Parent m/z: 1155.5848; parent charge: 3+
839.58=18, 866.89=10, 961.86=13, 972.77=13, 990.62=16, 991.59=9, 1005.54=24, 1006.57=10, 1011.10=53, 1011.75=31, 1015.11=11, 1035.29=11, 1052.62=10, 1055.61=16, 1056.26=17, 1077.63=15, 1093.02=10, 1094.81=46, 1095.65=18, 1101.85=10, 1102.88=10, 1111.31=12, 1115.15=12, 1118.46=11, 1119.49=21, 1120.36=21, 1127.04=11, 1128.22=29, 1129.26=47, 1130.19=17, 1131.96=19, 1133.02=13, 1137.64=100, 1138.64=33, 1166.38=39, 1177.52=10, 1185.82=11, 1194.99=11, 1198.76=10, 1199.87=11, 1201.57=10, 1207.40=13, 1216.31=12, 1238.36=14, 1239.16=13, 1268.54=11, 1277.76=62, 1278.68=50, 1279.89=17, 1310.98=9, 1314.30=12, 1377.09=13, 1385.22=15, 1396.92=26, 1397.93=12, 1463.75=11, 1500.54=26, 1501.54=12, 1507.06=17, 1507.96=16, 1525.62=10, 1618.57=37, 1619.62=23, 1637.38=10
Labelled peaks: y8 = 839.58, y12 = 1277.76, y22++ = 1194.99, y23++ +S = 1238.36, b9 = 990.62, b10 +S = 1077.63, b20++ = 1094.81, y16++ or b16++ = 866.89, b9 isotope = 991.59, y12 isotope = 1278.68
Peptide candidates:
#1 ELGDVSYLLSPQDLMAVEQVPDLIAAGVSC(+57.02)FK	60%
Neutral mass: 3463.733 Da

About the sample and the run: The sample is from Chlamydomonas reinhardtii. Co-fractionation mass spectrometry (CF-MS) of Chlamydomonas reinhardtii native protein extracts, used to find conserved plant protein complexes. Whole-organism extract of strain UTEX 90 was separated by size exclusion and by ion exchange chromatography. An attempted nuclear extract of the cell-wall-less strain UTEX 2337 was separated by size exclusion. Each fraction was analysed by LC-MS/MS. Sample conditions: run type: fraction series; strain: UTEX 2337 (cell wall-less); material: whole cells; extract: nuclear extract (CelLytic PN kit); method: size exclusion fractionation (BioSep-SEC-s4000), Orbitrap Fusion; fraction: 27. Digestion protease: trypsin. Fragment masses are of low resolution, good to about 0.5 m/z.